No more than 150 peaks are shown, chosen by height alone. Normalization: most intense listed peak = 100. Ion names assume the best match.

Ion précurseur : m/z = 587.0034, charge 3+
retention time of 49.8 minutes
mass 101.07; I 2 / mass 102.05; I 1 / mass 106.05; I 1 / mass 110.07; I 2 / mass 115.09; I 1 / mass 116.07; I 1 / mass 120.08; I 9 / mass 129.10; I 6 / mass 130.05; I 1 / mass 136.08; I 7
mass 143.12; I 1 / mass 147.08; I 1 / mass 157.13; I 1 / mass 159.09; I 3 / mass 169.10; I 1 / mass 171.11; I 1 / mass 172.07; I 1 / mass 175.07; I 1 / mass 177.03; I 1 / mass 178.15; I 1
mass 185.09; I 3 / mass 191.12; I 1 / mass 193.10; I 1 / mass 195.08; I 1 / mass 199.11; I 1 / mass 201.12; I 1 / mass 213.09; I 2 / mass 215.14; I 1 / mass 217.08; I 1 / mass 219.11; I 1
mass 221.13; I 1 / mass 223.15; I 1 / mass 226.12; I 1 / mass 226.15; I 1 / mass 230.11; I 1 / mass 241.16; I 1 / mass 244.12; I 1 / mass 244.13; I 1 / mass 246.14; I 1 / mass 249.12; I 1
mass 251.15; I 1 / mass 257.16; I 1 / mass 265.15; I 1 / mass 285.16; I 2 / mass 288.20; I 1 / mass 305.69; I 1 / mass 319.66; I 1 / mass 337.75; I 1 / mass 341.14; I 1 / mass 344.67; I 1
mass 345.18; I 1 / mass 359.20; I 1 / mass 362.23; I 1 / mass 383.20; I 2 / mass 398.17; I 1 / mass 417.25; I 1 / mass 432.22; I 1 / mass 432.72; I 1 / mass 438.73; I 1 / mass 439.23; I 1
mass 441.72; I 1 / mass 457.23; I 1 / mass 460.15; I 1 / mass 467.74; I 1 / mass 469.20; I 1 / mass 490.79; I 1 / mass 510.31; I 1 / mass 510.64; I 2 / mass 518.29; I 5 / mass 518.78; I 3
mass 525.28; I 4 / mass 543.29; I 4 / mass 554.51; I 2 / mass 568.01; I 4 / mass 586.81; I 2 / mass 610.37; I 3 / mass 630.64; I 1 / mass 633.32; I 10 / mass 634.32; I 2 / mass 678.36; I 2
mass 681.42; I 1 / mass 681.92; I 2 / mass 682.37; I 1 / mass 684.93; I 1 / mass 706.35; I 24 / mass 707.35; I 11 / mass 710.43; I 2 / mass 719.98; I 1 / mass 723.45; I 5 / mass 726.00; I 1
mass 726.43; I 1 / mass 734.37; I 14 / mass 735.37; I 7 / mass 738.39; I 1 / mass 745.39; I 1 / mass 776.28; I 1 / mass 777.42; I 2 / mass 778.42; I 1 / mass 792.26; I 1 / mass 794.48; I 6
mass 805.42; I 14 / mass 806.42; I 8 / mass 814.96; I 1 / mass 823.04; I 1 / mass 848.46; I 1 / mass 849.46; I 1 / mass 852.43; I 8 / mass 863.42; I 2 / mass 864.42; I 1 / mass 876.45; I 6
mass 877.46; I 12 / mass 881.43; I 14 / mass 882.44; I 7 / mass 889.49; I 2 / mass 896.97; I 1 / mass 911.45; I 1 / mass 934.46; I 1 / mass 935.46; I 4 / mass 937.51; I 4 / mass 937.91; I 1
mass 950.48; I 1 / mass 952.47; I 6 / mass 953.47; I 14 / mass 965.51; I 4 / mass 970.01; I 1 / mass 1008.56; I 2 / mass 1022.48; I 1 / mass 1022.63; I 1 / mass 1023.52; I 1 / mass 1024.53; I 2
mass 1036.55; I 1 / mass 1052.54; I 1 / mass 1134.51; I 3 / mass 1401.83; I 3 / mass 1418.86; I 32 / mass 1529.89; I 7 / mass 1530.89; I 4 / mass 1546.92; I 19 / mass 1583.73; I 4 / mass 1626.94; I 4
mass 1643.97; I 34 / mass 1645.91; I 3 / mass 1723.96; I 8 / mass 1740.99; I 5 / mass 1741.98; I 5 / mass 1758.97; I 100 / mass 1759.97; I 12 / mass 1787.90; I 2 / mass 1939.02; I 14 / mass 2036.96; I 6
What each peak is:
101.07 imm(Q)
110.07 imm(H)
185.09 a2
195.08 b2-H2O
213.09 b2
246.14 y2
305.69 y5 2+
341.14 b3
362.23 y6 2+
383.20 y3
398.17 b4
469.20 b5
518.78 b10 2+
610.37 y5
681.42 y12 2+
723.45 y6
738.39 b7
794.48 y7
852.43 b8
937.51 a9
965.51 b9
1008.56 a10
1036.55 b10
1401.83 y13-NH3
1418.86 y13
1529.89 y14-NH3
1530.89 y14-NH3 isotope
1546.92 y14
1626.94 y15-NH3
1643.97 y15
Shortlist:
1. DPQGALRNIAIVKHNL (confidence 0.99)
Mods: none
Share of listed intensity explained: 26%
Cleavages seen: 12 of 15
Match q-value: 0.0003
Protein match: MHC class II antigen (BoLA-DQA, A0A8T9EC34)
Protein positions: 81-96
Stretches of unproven order: L6-R7, V12-K13, N15-L16
Probably mixed in: RTTPSYVAFTDTERL (3+, m/z 586.30): y2 288.20, b3 359.20, y3 417.25, y4 518.29, b5 543.29, y5 633.32, b6 706.35, y6 734.37, b7 805.42, b8 876.45, y7 881.43, y8 952.47, b9 1023.52

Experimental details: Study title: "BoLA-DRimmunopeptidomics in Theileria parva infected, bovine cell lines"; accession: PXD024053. The sample was taken from Bos taurus. Cell lysis, BoLA-I depletion then BoLA-DR immunoaffinity capture (ILA-21), acid elution, RP-HPLC fractionation with odd/even pooling; nanoLC-MS/MS on PepMap C18, HCD top20 on Orbitrap Fusion Lumos or Q Exactive HF-X. The peptides under study were measured in the absence of a protease digestion step.